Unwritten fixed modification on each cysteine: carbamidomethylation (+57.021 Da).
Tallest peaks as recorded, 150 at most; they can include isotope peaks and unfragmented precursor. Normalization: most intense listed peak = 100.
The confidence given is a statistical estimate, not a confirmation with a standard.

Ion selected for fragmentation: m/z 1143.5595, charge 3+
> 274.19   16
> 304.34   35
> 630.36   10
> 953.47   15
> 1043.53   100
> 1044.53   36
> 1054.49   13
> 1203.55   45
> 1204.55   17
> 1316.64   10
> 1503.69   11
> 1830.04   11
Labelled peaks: 274.19 -> y2+; 630.36 -> y5+; 953.47 -> b10+; 1043.53 -> y9+; 1044.53 -> y9+ 13C; 1203.55 -> y10+; 1204.55 -> y10+ 13C; 1316.64 -> y11+
What it could be:
1. SLADGPGNQITPTSFAQAAVDALCPCGVNIEVR, uncertain, 60%

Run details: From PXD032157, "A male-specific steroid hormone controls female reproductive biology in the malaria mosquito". The origin of the sample is Anopheles gambiae str. PEST. Enzyme used for proteolysis: trypsin. The fragmentation method was HCD, and the measurements were made on Q Exactive HF.